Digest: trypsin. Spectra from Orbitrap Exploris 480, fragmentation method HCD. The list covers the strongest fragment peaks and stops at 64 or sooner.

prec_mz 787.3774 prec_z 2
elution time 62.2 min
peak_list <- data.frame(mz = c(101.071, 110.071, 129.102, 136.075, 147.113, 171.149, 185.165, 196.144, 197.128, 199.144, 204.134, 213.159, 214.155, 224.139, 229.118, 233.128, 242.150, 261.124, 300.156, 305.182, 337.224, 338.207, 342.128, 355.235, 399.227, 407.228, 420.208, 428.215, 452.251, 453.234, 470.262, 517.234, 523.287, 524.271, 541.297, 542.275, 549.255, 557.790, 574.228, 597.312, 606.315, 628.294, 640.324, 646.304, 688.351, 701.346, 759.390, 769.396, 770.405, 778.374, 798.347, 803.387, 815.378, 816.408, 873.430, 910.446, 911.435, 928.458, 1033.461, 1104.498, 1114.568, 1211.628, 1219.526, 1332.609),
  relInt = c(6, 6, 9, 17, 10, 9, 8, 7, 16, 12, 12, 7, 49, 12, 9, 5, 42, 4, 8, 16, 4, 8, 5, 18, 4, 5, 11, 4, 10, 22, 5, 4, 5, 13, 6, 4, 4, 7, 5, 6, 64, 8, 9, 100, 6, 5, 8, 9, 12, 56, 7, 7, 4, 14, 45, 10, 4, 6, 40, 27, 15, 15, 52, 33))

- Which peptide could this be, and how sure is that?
  QLIDAC[Carbamidomethyl]GGLPEDTGK, high

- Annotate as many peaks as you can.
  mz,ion
147.113,y1
204.134,y2
305.182,y3
420.208,y4
549.255,y5
646.304,y6
759.390,y7
816.408,y8
873.430,y9
1033.461,y10
517.234,y10²⁺
1104.498,y11
1219.526,y12
1332.609,y13
242.150,b2
355.235,b3
470.262,b4
541.297,b5
815.378,b8
928.458,b9
129.102,y1-H2O
628.294,y6-H2O
428.215,y9-H2O²⁺
224.139,b2-H2O
337.224,b3-H2O
338.207,b3-NH3
452.251,b4-H2O
453.234,b4-NH3
523.287,b5-H2O
524.271,b5-NH3
798.347,b8-NH3
910.446,b9-H2O
911.435,b9-NH3
101.071,a1
214.155,a2
778.374,parent-H2O²⁺
229.118,internal-ID
300.156,internal-IDA
342.128,internal-PED
Looks chimeric with: VVYPPTIYPVC[Carbamidomethyl]HK (2+, m/z 786.92): b2 199.144, y5 640.324, y6 803.387, y9 1114.568, y10 1211.628